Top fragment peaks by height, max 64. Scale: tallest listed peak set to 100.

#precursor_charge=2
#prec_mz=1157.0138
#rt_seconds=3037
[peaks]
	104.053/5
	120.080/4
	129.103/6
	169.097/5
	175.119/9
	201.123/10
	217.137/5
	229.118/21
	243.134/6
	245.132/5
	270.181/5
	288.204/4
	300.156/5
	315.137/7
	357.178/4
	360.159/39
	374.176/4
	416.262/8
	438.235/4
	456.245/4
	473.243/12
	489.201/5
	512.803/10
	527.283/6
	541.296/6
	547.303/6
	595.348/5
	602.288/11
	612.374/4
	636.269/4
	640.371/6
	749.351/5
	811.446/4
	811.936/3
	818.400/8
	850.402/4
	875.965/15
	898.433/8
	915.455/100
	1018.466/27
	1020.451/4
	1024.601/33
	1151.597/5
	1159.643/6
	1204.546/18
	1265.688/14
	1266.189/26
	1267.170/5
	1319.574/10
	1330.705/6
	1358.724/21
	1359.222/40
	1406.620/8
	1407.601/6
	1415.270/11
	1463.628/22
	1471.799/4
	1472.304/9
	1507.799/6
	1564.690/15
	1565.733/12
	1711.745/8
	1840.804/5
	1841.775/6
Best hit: DLMIEFTGSDWCPPC[Propionamide]MQLR
Confidence in the match: 0.75
Next best: none in contention
Observed mass: 2312.013 Da
Ion assignments: 915.455 -> y7 | 360.159 -> b3 | 1018.466 -> y8 | 1463.628 -> y12 | 229.118 -> b2 | 1204.546 -> y9 | 1564.690 -> y13 | 473.243 -> b4 | 602.288 -> b5 | 1319.574 -> y10 | 201.123 -> a2 | 175.119 -> y1 | 818.400 -> y6 | 1406.620 -> y11 | 1711.745 -> y14 | 898.433 -> y7-NH3 | 416.262 -> y3 | 547.303 -> y4 | 243.134 -> int(IE) | 104.053 -> Imm-M | 1840.804 -> y15 | 749.351 -> b6 | 217.137 -> int(LM-CO) | 245.132 -> int(LM) | 374.176 -> int(MIE) | 288.204 -> y2 | 850.402 -> b7 | 120.080 -> Imm-F

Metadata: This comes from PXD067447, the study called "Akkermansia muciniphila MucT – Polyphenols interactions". The origin of the sample is Akkermansia muciniphila ATCC BAA-835. Protein digestion was performed with trypsin. Peptides were fragmented with HCD and the spectra were recorded on Orbitrap Exploris 480.